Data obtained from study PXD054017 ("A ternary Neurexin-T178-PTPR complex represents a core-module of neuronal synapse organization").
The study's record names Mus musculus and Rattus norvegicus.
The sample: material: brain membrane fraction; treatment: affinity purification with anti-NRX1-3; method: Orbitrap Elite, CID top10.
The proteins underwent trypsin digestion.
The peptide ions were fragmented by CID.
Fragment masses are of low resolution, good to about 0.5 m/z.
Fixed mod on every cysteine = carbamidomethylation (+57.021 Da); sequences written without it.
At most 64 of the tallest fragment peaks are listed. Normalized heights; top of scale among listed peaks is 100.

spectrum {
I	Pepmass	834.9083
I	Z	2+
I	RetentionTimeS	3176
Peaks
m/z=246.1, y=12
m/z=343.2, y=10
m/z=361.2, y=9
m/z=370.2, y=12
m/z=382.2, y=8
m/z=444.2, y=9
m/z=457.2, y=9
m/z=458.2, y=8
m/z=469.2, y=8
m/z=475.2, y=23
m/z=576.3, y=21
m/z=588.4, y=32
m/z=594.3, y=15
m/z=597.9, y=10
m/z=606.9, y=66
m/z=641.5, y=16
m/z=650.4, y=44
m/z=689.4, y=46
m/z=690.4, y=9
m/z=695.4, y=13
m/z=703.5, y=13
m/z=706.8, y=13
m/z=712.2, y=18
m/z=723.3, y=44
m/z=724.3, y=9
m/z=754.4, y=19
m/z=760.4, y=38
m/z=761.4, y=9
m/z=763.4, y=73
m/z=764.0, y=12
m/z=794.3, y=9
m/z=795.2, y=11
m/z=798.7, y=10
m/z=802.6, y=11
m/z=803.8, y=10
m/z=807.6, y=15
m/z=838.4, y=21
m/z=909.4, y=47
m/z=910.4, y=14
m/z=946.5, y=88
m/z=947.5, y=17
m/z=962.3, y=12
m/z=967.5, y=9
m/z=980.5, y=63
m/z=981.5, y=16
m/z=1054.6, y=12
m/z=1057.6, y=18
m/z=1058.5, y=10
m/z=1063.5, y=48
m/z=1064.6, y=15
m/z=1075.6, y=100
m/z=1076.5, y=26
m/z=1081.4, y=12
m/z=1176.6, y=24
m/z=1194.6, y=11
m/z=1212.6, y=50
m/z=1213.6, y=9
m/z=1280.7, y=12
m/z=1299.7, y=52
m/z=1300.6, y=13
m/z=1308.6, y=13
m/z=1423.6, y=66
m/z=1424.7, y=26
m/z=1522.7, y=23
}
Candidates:
- (fo)-DLLSHEDAATLNDVK | 85%
- something unlisted | 15%
Elemental formula: C70H113N19O28 | Bonds covered: 14 of 14 | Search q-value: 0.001 | Protein match: Calcium uniporter protein, mitochondrial (Mcu, Q3UMR5) | Protein positions: 165-179 | Protein's organism: Mus musculus | Order not shown by the fragments: none
Peak assignments: y2 (246.1); y3 (361.2); y4 (475.2); y5 (588.4); y6 (689.4); y7 (760.4); y9 (946.5); y10 (1075.6); y11 (1212.6); y11++ (606.9); y12 (1299.7); y12++ (650.4); y13++ (706.8); y14++ (763.4); b3 (370.2); b4 (457.2); b5 (594.3); b6 (723.3); b7 (838.4); b8 (909.4); b9 (980.5); b10 (1081.4); b11 (1194.6); b12 (1308.6); b13 (1423.6); b14 (1522.7); y3-H2O (343.2); y12-H2O++ (641.5); b5-H2O (576.3); b10-H2O (1063.5); b11-H2O (1176.6); a6 (695.4); b11++ or y11-H2O++ (597.9); y6 isotope (690.4); b6 isotope (724.3); y7 isotope (761.4); b8 isotope (910.4); y9 isotope (947.5); b9 isotope (981.5); b10-H2O isotope (1064.6); y10 isotope (1076.5); y11 isotope (1213.6); y12 isotope (1300.6); b13 isotope (1424.7)